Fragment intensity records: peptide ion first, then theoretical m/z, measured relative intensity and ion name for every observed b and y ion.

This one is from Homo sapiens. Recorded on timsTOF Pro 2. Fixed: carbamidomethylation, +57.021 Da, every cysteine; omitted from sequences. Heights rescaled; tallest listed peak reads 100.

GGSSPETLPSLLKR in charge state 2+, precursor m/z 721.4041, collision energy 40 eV
303.214;40 [y2]
386.167;57 [b5]
416.298;58 [y3]
515.210;58 [b6]
529.382;75 [y4]
616.257;19 [b7]
616.414;54 [y5]
713.467;100 [y6]
729.341;30 [b8]
826.551;40 [y7]
927.599;81 [y8]
1056.641;53 [y9]
1153.694;61 [y10]
1240.726;22 [y11]

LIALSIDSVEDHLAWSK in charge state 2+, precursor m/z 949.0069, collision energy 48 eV
227.175;100 [b2]
298.213;41 [b3]
411.297;45 [b4]
420.224;46 [y3]
491.261;49 [y4]
498.329;47 [b5]
604.345;47 [y5]
741.404;6 [y6]
856.431;32 [y7]
912.540;41 [b9]
985.474;35 [y8]
1041.583;34 [b10]
1084.542;30 [y9]
1156.610;7 [b11]
1171.574;49 [y10]
1286.601;55 [y11]
1399.685;75 [y12]
1599.801;34 [y14]

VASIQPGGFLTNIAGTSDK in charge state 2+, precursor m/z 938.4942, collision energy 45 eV
258.145;71 [b3]
262.140;53 [y2]
349.172;57 [y3]
371.229;55 [b4]
450.219;25 [y4]
499.287;91 [b5]
507.241;100 [y5]
578.278;47 [y6]
596.340;58 [b6]
653.362;29 [b7]
691.362;45 [y7]
805.405;16 [y8]
857.452;52 [b9]
906.453;55 [y9]
970.536;8 [b10]
1019.537;34 [y10]
1071.583;8 [b11]
1166.605;25 [y11]
1185.626;51 [b12]
1223.627;16 [y12]
1280.648;42 [y13]
1298.710;17 [b13]
1377.701;71 [y14]
1505.759;31 [y15]
1618.844;6 [y16]

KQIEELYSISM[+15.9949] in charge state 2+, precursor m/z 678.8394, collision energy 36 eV
253.085;74 [y2]
453.201;16 [y4]
499.287;52 [b4]
628.330;35 [b5]
741.414;100 [b6]
904.477;30 [b7]
987.434;42 [y8]
991.509;56 [b8]
1104.594;40 [b9]
1191.626;16 [b10]

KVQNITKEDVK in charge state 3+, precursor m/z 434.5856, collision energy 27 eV
246.181;71 [y2]
470.272;46 [b4]
471.274;21 [b8++]
490.251;50 [y4]
528.788;51 [b9++]
537.793;100 [y9++]
583.356;40 [b5]
618.346;53 [y5]
684.404;56 [b6]
719.393;21 [y6]
812.499;62 [b7]
832.477;30 [y7]
941.541;43 [b8]

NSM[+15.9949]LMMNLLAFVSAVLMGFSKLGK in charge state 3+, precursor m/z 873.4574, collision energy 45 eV
349.118;56 [b3]
462.202;78 [b4]
532.345;36 [y5]
619.352;7 [y12++]
679.414;22 [y6]
736.435;50 [y7]
834.481;100 [y16++]
838.326;39 [b7]
867.476;28 [y8]
951.410;49 [b8]
980.560;37 [y9]
1079.628;26 [y10]
1135.627;63 [y21++]
1150.665;36 [y11]
1237.697;30 [y12]
1483.834;66 [y14]

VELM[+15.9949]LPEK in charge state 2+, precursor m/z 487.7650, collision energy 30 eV
229.118;23 [b2]
276.155;11 [y2]
342.202;24 [b3]
373.208;43 [y3]
486.292;55 [y4]
489.238;6 [b4]
602.322;26 [b5]
633.328;56 [y5]
699.375;27 [b6]
746.412;91 [y6]
828.417;19 [b7]
875.454;100 [y7]